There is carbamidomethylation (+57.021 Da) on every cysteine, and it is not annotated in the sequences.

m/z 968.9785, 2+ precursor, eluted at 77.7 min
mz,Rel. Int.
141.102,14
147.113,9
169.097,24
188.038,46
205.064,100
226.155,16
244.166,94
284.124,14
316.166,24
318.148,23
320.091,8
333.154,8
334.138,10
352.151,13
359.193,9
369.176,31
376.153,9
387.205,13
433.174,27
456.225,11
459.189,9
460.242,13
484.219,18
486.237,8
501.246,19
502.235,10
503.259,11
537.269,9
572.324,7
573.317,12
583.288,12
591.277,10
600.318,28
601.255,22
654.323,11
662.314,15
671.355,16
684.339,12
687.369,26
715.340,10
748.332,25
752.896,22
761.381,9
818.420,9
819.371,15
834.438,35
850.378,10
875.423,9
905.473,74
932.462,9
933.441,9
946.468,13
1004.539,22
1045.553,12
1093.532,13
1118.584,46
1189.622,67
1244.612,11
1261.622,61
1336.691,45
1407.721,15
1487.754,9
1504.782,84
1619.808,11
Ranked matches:
- GM(ox)LDPAFANVAFNLTDPK | secure, 99%
Mods: oxidation on M2 | Chemical formula: C87H133N21O27S | Matched intensity: 71% | Cleavages seen: 16 of 17 | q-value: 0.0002 | From protein: Peptidyl-prolyl cis-trans isomerase family protein (PBR_2815, D8DZV4) | Location: 272-289 | Protein's organism: Segatella baroniae | Precursor neutral mass: 1935.942 Da
Fragment matches: int(PA-CO) at 141.102 | y1 at 147.113 | int(PA) at 169.097 | b2 at 205.064 | y2-H2O at 226.155 | y2 at 244.166 | int(DPA) at 284.124 | int(PAF) at 316.166 | b3 at 318.148 | int(FAN) at 333.154 | y3 at 359.193 | b4-CH4SO at 369.176 | int(M(ox)LD) at 376.153 | int(PAFA) at 387.205 | b4 at 433.174 | y4 at 460.242 | int(PAFAN) at 501.246 | b6-CH4SO at 537.269 | y5 at 573.317 | int(PAFANV) at 600.318 | b7-CH4SO at 684.339 | y6 at 687.369 | b7 at 748.332 | y14++ at 752.896 | b8 at 819.371 | y7 at 834.438 | y8 at 905.473 | y9 at 1004.539 | y10 at 1118.584 | y11 at 1189.622 | y12 at 1336.691 | y13 at 1407.721 | y14-NH3 at 1487.754 | y14 at 1504.782 | y15 at 1619.808

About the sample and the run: The sample comes from Segatella baroniae B14. Recorded for this sample: strain: B14; material: cells; medium: M2-B. Protease: trypsin. The peptide ions were fragmented by HCD; the mass spectrometer was Q Exactive HF.